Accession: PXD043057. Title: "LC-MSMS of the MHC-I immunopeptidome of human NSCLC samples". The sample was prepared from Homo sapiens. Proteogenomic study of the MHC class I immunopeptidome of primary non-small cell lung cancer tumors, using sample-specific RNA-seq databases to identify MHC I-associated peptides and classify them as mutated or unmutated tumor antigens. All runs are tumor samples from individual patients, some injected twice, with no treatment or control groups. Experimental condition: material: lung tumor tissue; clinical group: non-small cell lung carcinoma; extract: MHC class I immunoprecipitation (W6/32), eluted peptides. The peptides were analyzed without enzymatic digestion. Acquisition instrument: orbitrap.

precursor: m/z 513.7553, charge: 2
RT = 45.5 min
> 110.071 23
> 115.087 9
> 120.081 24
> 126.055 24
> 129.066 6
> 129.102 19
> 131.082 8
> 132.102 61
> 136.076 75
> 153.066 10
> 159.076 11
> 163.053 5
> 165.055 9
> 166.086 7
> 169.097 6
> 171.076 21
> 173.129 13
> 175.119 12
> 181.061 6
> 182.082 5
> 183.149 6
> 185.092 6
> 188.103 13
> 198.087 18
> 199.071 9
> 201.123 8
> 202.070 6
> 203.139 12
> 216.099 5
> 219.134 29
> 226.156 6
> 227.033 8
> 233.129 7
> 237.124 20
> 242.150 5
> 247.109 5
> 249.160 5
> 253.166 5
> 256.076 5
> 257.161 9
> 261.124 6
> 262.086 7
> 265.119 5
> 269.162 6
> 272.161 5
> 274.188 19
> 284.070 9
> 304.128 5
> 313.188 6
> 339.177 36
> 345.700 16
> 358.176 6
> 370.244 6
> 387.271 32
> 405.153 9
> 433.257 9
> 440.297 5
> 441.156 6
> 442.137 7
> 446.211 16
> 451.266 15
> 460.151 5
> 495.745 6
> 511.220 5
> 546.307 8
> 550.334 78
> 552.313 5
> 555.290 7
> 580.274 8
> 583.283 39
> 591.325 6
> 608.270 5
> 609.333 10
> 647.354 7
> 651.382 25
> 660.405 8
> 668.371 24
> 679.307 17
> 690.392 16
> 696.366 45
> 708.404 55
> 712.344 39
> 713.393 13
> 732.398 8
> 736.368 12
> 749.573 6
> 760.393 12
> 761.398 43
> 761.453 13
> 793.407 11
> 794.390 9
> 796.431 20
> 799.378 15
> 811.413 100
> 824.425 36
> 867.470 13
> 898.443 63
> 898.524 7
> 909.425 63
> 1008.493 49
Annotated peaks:
| m/z | ion |
|---|---|
| 274.188 | y2 +RV |
| 387.271 | y3 +L |
| 550.334 | y4 +Y |
| 651.382 | y5 +T |
| 708.404 | y6 +G |
| 811.413 | y7 +C |
| 898.443 | y8 +S |
| 216.099 | b2 +QS |
| 909.425 | b8 |
| 257.161 | y2-NH3 |
| 370.244 | y3-NH3 |
| 690.392 | y6-H2O |
| 345.700 | y6-H2O^2 |
| 793.407 | y7-H2O |
| 794.390 | y7-NH3 |
| 198.087 | b2-H2O |
| 199.071 | b2-NH3 |
| 460.151 | b5-NH3 |
| 446.211 | b8-H2O^2 |
| 188.103 | a2 |
| 262.086 | internal-CGT |
| 433.257 | internal-YLR |
| 136.076 | imm(Y) |
Proposed sequence: QSCGTYLRV
Match probability: 0.99
Modifications: none | Formula: C43H71N13O14S | Calculated mass: 1025.4964 Da | Intensity explained: 39% | Backbone bonds with an ion: 8 of 8 | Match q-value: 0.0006 | Source protein: B-cell antigen receptor complex-associated protein alpha chain (CD79A, P11912) | Organism: Homo sapiens